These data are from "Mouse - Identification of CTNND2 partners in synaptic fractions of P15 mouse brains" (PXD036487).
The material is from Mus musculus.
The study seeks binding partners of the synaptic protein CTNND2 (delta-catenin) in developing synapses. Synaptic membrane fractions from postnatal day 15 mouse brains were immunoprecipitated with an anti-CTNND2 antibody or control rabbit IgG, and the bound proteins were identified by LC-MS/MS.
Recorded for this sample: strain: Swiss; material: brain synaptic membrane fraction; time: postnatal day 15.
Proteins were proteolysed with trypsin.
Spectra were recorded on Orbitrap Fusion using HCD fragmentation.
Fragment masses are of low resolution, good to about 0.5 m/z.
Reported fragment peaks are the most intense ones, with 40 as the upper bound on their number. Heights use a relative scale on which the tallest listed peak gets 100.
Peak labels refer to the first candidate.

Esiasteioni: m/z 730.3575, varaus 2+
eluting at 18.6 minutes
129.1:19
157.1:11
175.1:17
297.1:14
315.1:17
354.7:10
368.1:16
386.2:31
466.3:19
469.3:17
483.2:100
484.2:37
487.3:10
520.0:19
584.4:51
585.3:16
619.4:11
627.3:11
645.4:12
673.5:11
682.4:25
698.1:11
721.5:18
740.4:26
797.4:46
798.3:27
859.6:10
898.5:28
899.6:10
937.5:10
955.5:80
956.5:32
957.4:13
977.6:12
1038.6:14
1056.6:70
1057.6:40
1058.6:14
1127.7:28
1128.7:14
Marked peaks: 175.1 y1 +R, 483.2 y5, 584.4 y6 +T, 740.4 y8 +GV, 797.4 y9 +G, 898.5 y10 +T, 955.5 y11 +G, 1056.6 y12 +T, 1127.7 y13 +A, 977.6 b12, 157.1 y1-18, 466.3 y5-17, 937.5 y11-18, 469.3 y11-18(2+), 1038.6 y12-18, 520.0 y12-18(2+), 315.1 b4-18, 487.3 b6-18, 386.2 y4 or b5-18, 721.5 p-18(2+), 484.2 y5 iso1, 585.3 y6 iso1, 798.3 y9 iso1, 899.6 y10 iso1, 956.5 y11 iso1, 1057.6 y12 iso1, 1128.7 y13 iso1
Sequence: GSSTATGTGGVTPPGGR, probability 0.99
Modified residues: none | Elemental formula: C58H98N20O24 | Bond coverage: 9 of 16 | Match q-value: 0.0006 | Protein's organism: Mus musculus